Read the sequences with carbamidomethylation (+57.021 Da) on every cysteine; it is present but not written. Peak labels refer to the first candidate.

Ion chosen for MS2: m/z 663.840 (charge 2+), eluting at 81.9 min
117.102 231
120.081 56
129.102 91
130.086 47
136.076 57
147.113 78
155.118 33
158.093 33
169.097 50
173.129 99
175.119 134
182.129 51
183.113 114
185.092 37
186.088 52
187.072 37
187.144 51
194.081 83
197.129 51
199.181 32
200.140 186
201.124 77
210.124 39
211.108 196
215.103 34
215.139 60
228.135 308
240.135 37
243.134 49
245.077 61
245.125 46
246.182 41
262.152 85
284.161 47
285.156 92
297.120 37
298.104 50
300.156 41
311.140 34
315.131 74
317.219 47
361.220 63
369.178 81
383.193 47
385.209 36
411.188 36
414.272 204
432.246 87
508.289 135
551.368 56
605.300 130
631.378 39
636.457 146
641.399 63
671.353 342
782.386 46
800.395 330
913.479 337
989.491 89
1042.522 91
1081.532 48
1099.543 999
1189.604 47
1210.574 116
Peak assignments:
* 175.119 = y1 +R
* 262.152 = y2 +S
* 361.220 = y3 +V
* 508.289 = y4 +F
* 671.353 = y5 +Y
* 800.395 = y6 +E
* 913.479 = y7 +I
* 1042.522 = y8 +E
* 1099.543 = y9 +G
* 228.135 = b2 +VQ
* 285.156 = b3 +G
* 158.093 = y1-NH3
* 245.125 = y2-NH3
* 782.386 = y6-H2O
* 1081.532 = y9-H2O
* 1210.574 = y10-NH3
* 605.300 = y10-H2O++
* 210.124 = b2-H2O
* 211.108 = b2-NH3
* 200.140 = a2
* 186.088 = internal QG
* 187.072 = internal GE
* 215.139 = internal EI-CO
* 243.134 = internal EI
* 297.120 = internal QGE-H2O
* 300.156 = internal GEI
* 311.140 = internal YF
* 315.131 = internal QGE
* 120.081 = Imm-F
* 136.076 = Imm-Y
Suggested sequence: VQGEIEYFVSR
Confidence in the match: 99%
PTMs: none | Calculated mass: 1325.6616 Da | Bond coverage: 9 of 10 | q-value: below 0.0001 | Protein: DNA ligase (ligA, Q8RI94) | Taxon: Fusobacterium nucleatum

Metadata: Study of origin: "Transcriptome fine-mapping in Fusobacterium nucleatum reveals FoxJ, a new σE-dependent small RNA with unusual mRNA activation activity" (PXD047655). Source organism: Fusobacterium nucleatum subsp. nucleatum ATCC 23726. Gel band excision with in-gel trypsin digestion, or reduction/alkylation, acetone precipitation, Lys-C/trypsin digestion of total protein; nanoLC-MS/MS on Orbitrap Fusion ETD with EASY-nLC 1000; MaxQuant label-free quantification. Sample details: strain: ATCC 23726; material: cells; genome: NZ_CP028109.1. The protease used was trypsin. Spectra were acquired by HCD fragmentation; the instrument was Orbitrap Fusion.